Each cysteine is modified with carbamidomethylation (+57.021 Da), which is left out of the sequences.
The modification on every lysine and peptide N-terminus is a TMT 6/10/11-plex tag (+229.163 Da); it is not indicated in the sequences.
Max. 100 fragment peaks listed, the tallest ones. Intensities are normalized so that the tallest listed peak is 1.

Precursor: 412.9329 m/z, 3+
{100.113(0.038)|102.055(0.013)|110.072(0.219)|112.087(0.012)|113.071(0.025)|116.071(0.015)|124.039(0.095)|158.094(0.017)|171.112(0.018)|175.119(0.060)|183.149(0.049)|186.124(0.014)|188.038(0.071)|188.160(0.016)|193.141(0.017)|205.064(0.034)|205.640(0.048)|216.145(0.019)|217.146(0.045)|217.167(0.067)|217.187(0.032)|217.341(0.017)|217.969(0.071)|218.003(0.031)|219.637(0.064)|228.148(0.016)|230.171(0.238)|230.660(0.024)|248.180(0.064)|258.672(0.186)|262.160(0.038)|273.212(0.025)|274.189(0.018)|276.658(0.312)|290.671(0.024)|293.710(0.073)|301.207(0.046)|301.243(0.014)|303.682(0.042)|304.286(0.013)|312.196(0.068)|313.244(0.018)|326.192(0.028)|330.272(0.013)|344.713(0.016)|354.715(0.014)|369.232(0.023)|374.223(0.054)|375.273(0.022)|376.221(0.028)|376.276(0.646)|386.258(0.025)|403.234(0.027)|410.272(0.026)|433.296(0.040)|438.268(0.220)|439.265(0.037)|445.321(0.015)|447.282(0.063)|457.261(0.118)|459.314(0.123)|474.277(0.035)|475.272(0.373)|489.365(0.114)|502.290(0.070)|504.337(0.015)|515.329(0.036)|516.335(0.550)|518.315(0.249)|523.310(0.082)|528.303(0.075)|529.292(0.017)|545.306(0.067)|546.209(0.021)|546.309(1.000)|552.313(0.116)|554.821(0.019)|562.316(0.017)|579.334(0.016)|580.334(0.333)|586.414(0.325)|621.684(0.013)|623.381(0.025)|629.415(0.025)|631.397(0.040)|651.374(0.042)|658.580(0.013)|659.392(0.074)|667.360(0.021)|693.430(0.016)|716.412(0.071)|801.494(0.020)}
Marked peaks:
mz,ion
376.276,y1
586.414,y3
276.658,b3^2+
230.171,intact tag
438.268,b2
110.072,immonium H
552.313,b3
489.365,y2
293.710,y3^2+
219.637,b2^2+
301.207,b1
651.374,b4
326.192,b4^2+
410.272,a2
623.381,a4
273.212,a1
Peptide: AHNVPLK
Assignment confidence: 98%
Other candidates: none found
Molecular formula: C51[13C]8H99N13[15N]2O13 | Precursor mass error: +1.0 ppm | Explained intensity: 32% | Bond coverage: 6 of 6 | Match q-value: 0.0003 | Source protein: Formin-like 2 (Fmnl2, A0ABK0LBX3) | Position in protein: 16-22 | Taxon: Rattus norvegicus | Precursor neutral mass: 1235.777 Da

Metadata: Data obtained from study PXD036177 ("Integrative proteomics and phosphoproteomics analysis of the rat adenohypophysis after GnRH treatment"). Sample source (organism): Rattus norvegicus. The peptides come from proteins digested with trypsin. These are HCD spectra acquired on Q Exactive HF.